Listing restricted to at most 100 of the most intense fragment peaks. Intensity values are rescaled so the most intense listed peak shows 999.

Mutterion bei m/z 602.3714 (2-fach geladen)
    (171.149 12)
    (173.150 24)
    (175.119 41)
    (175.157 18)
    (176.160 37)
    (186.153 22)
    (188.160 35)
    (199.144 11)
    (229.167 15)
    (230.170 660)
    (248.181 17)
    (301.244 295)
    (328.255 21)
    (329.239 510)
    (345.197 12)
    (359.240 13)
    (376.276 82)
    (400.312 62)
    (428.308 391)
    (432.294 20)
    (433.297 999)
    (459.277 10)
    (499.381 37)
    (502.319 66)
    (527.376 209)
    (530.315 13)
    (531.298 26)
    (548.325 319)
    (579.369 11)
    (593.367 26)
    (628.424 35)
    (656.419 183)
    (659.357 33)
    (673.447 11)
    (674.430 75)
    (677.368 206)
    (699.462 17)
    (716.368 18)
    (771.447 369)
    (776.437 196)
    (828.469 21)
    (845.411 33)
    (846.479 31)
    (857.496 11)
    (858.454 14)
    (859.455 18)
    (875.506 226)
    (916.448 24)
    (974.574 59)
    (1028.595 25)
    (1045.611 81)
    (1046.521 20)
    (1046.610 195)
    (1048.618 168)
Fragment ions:
m/z 171.149: internal VV-CO
m/z 199.144: internal VV
m/z 230.170: cleaved tag
m/z 301.244: a(1)
m/z 329.239: b(1)
m/z 376.276: y(1)
m/z 400.312: a(2)
m/z 428.308: b(2)
m/z 433.297: y(2)
m/z 499.381: a(3)
m/z 527.376: b(3)
m/z 530.315: y(3)-H2O
m/z 531.298: y(3)-NH3
m/z 548.325: y(3)
m/z 593.367: prec-H2O++
m/z 628.424: a(4)
m/z 656.419: b(4)
m/z 659.357: y(4)-H2O
m/z 677.368: y(4)
m/z 771.447: b(5)
m/z 776.437: y(5)
m/z 828.469: b(6)
m/z 857.496: y(6)-H2O
m/z 875.506: y(6)
ID: (+229.16)-VVVEDGK(+229.16)
Certainty: 99%
Formula: C48[13C]8H96N10[15N]2O16; Calculated monoisotopic mass: 1202.7276 Da; Precursor mass error: +0.5 ppm; Share of listed intensity explained: 81%; Protein's organism: Drosophila melanogaster; Neutral mass: 1202.728 Da; Stretches of unproven order: none

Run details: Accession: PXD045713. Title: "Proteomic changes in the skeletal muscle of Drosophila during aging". Taxonomy: Drosophila melanogaster. Conditions of this sample: run type: fraction series; strain: w1118; material: thorax (skeletal muscle), male; mixed conditions: age 1 week and 8 weeks; fraction: 14. The proteins were cleaved with trypsin. MS2 spectra: HCD, acquired on Orbitrap Fusion.